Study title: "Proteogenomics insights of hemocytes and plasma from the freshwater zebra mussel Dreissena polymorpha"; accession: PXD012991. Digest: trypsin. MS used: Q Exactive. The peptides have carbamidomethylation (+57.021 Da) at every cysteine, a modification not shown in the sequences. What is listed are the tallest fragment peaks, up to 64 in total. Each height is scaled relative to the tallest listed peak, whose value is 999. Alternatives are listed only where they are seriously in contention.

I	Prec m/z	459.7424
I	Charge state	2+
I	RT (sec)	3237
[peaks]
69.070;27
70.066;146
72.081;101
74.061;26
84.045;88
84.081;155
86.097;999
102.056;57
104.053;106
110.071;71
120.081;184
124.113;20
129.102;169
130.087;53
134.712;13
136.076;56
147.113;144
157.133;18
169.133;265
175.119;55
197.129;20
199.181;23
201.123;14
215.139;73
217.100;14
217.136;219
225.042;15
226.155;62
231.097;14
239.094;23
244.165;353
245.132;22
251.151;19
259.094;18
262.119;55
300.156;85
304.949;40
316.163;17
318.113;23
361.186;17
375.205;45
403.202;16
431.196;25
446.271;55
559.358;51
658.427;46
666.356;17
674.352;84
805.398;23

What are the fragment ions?
y1: 147.113
y2: 244.165
y3: 375.205
y6: 674.352
y7: 805.398
y7^2+: 403.202
b2: 245.132
b4: 431.196
y1-H2O: 129.102
y1-NH3: 130.087
y2-H2O: 226.155
a2: 217.136
internal ADL: 300.156
internal MAD: 318.113
imm. P: 70.066
imm. K-NH3: 84.081
imm. L/I: 86.097
imm. M: 104.053

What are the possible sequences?
IMADLMPK - 99%

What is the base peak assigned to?
m/z 86.097 represents imm. L/I, namely the immonium ion of leucine or isoleucine.

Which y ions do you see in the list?
y1, y2, y3, y6 and y7.